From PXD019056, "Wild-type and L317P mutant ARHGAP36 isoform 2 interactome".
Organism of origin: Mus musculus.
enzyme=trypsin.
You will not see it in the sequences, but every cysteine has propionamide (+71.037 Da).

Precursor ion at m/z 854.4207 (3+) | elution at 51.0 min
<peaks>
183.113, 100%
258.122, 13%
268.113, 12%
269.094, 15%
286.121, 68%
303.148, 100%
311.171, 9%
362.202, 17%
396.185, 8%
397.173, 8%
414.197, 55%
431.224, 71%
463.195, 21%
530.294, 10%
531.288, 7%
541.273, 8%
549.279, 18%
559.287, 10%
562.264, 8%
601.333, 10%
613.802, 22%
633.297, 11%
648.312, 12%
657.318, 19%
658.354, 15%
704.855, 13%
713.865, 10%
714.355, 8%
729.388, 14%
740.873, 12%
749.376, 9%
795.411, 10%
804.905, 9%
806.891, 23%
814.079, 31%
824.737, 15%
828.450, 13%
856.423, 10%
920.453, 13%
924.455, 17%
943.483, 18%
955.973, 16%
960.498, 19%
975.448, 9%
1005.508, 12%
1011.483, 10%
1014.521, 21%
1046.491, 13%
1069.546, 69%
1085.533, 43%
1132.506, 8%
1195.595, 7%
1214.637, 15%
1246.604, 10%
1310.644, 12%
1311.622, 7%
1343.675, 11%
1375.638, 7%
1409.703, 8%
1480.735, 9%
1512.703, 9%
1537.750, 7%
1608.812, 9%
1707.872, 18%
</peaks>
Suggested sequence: unassigned
Neutral mass: 2560.240 Da